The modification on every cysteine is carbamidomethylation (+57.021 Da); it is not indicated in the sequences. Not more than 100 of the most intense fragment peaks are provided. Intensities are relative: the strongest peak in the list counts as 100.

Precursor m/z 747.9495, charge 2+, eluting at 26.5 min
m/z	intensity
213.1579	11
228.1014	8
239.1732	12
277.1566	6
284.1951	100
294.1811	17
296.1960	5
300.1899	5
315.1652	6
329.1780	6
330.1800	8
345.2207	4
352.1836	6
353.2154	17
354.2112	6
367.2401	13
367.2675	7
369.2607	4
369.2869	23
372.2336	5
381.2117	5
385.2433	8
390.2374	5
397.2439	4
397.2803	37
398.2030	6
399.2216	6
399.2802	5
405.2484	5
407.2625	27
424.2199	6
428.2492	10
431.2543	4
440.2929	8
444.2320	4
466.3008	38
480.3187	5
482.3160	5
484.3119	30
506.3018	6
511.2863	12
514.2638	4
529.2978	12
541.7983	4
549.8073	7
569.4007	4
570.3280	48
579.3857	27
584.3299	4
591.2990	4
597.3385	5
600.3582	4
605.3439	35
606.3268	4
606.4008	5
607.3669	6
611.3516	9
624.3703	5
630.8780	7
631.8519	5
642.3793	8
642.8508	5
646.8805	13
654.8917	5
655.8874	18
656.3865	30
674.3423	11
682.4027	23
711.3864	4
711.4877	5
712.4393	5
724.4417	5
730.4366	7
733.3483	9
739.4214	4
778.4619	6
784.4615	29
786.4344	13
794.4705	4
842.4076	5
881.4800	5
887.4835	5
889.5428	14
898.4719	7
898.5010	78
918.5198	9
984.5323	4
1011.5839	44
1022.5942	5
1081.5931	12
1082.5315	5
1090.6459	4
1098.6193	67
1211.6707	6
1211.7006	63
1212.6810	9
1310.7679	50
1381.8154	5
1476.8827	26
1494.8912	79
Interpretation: LAVLSINTLYLFK - confident
Modified residues: none
Chemical formula: C73H119N15O18
Monoisotopic mass: 1493.8858 Da
Intensity explained: 64%
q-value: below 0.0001
Source protein: Endopolyphosphatase (PPN1, Q04119)
Location: 275-287
Organism: Saccharomyces cerevisiae
Peak identities: y2 294.1811, y3 407.2625, y4 570.3280, y6 784.4615, y7 898.5010, y8 1011.5839, y8^2 506.3018, y9 1098.6193, y9^2 549.8073, y10 1211.7006, y11 1310.7679, y11^2 655.8874, y12 1381.8154, b3 284.1951, b4 397.2803, b5 484.3119, y2-NH3 277.1566, y3-NH3 390.2374, y7-NH3 881.4800, y9-NH3 1081.5931, y11-H2O^2 646.8805, y12-H2O^2 682.4027, b5-H2O 466.3008, b6-H2O 579.3857, b8-H2O 794.4705, a4 369.2869, precursor 1494.8912, internal VL 213.1579, internal VLS 300.1899, internal SIN 315.1652, internal YLF 424.2199, internal LSIN 428.2492

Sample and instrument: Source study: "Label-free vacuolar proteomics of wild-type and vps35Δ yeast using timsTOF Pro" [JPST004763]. Material from Saccharomyces cerevisiae was analysed. Sample conditions: strain: BY4741; material: isolated vacuoles; genotype: vps35 deletion; time: stationary phase. The protease here was trypsin. The spectra were recorded on timsTOF Pro.